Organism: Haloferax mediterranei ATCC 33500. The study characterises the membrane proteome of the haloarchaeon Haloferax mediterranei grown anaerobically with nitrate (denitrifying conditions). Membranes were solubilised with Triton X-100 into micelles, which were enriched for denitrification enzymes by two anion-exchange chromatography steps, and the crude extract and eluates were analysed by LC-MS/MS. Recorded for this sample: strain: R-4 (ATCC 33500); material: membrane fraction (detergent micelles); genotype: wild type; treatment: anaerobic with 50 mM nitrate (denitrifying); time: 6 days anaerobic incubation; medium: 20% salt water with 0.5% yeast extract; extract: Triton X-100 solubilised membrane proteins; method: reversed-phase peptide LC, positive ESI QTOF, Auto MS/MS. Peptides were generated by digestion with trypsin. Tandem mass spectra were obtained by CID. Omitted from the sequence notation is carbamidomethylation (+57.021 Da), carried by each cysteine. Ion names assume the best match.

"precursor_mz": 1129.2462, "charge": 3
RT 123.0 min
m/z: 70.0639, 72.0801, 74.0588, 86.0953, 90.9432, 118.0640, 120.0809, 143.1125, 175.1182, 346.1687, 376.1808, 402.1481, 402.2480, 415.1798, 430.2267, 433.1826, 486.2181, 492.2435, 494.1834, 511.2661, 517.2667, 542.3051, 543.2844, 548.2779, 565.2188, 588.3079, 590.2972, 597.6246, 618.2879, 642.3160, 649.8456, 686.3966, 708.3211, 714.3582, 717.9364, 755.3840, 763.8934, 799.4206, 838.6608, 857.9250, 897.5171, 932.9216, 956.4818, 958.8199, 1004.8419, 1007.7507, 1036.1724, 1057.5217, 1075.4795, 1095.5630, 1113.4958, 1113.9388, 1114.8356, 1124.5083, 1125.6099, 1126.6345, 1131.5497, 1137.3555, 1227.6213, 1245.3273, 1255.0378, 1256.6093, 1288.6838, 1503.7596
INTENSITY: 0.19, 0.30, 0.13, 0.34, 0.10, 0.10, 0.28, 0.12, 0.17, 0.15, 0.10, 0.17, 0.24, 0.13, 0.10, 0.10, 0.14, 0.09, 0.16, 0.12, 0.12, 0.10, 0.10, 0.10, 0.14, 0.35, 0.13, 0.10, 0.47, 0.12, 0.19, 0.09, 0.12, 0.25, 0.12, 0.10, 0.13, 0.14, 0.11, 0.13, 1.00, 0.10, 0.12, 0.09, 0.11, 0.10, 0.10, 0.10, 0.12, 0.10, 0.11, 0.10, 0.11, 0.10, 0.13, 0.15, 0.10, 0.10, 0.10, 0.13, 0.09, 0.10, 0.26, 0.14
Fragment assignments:
* 897.52 = y9
* 618.29 = b7
* 588.31 = y6
* 86.10 = imm. L/I
* 72.08 = imm. V
* 1288.68 = y12
* 402.25 = y4
* 70.06 = imm. P
* 175.12 = y1
* 494.18 = int. SQYD
* 1503.76 = y14
* 1125.61 = y11
* 590.30 = a7
* 74.06 = imm. T
* 415.18 = int. EVAD
* 956.48 = b10
* 517.27 = y5
* 1227.62 = b13
* 430.23 = b5
* 1057.52 = b11
Match: VVSGSGMPQITAVAEVADVASQYDIPVIADGGIR (90%)
Mods: none
Calculated monoisotopic mass: 3384.7235 Da
Matched intensity: 47%
Cleavages seen: 13 of 33
From protein: Inosine-5'-monophosphate dehydrogenase (guaB, I3R435)
Protein positions: 319-352
Taxon: Haloferax mediterranei
Observed mass: 3384.717 Da